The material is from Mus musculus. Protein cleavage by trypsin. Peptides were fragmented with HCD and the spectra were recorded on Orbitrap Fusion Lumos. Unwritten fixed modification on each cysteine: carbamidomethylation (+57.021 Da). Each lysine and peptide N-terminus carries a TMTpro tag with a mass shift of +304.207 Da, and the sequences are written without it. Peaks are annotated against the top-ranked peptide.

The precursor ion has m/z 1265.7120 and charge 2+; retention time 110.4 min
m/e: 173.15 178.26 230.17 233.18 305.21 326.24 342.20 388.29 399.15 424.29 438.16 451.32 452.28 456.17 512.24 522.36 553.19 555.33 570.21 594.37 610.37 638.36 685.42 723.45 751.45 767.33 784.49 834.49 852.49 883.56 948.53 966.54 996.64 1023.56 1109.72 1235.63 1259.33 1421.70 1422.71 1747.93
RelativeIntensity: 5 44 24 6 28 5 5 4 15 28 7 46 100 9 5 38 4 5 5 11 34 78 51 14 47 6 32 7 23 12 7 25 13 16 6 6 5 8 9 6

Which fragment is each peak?
intact tag (305.21) | int ILV (326.24) | int DIL (342.20) | int PDAD (399.15) | a1 (424.29) | y1 (451.32) | b1 (452.28) | int PDADI (512.24) | y2 (522.36) | a2 (610.37) | b2 (638.36) | y3 (685.42) | a3 (723.45) | b3 (751.45) | y4 (784.49) | b4-H2O (834.49) | b4 (852.49) | y5 (883.56) | b5-H2O (948.53) | b5 (966.54) | y6 (996.64) | b6 (1023.56) | y7 (1109.72) | b8 (1235.63) | b10 (1421.70) | b10 isotope (1422.71)

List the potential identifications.
FWITNGPDADILVVYAK (secure)

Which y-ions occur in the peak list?
y1, y2, y3, y4, y5, y6 and y7.

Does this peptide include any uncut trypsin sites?
None.

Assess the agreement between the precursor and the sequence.
With a calculated m/z of 1265.7137, the error comes to -1.3 ppm.

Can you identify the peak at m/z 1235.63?
m/z 1235.63: b8, the first 8 residues (FWITNGPD), charge 1+.